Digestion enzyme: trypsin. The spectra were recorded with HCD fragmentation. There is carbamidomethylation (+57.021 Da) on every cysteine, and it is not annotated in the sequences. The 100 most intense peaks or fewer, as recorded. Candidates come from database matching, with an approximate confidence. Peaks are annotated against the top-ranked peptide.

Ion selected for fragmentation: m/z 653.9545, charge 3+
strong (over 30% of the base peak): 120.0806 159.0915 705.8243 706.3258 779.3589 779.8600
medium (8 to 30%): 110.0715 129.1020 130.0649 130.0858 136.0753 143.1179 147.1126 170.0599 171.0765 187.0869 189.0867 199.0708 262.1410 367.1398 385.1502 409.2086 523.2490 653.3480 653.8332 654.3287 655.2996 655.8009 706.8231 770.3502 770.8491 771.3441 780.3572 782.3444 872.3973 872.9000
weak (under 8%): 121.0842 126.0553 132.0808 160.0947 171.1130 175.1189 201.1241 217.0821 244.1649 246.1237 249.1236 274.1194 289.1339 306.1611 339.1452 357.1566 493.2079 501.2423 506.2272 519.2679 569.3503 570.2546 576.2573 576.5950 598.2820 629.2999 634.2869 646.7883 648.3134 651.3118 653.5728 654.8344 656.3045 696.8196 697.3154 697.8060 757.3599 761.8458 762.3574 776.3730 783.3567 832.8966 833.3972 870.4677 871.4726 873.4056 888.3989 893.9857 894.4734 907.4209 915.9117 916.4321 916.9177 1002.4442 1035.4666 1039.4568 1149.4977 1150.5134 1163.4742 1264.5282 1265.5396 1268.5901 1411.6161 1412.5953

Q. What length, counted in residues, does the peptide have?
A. It has 15 residues.

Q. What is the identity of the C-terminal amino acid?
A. Residue: lysine (K).

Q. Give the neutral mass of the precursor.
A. (m/z − 1.00728) × 3 = 1958.842 Da.

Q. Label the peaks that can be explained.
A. 159.0915 -> immonium W, 779.3589 -> y12++, 705.8243 -> y11++, 779.8600 -> y12++ isotope, 120.0806 -> immonium F, 706.3258 -> y11++ isotope, 147.1126 -> y1, 780.3572 -> y12++ 2nd isotope, 129.1020 -> y1-H2O, 872.3973 -> y13++, 872.9000 -> y13++ isotope, 385.1502 -> b3-H2O, 770.8491 -> y12-NH3++, 189.0867 -> a2, 262.1410 -> y2, 706.8231 -> y11++ 2nd isotope, 409.2086 -> y3, 523.2490 -> y4, 782.3444 -> y6, 130.0858 -> y1-NH3, 770.3502 -> y12-H2O++, 199.0708 -> b2-H2O, 771.3441 -> y12-NH3++ isotope, 697.3154 -> y11-NH3++, 873.4056 -> y13++ 2nd isotope, 915.9117 -> y14++, 160.0947 -> immonium W isotope, 217.0821 -> b2, 246.1237 -> SW-CO internal, 651.3118 -> y5, 634.2869 -> y5-NH3, 696.8196 -> y11-H2O++, 121.0842 -> immonium F isotope, 598.2820 -> y9++, 249.1236 -> FT internal, 274.1194 -> SW internal, 1039.4568 -> y8, 501.2423 -> TNRE internal, 646.7883 -> y10-NH3++, 506.2272 -> y4-NH3, 519.2679 -> FTNR internal

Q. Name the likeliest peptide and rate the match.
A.
- ESWFTNREQMQNFDK (prob. 90%)

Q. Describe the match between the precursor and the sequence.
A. Theoretical m/z = 653.9600, thus error = -8.4 ppm.

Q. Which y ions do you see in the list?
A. y1, y2, y3, y4, y5, y6, y8, y9, y11, y12, y13 and y14.

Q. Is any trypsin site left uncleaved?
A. It contains 1, located after R7.

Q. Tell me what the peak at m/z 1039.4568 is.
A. That's y8 at m/z 1039.4568, in other words the last 8 residues (EQMQNFDK), charge 1+.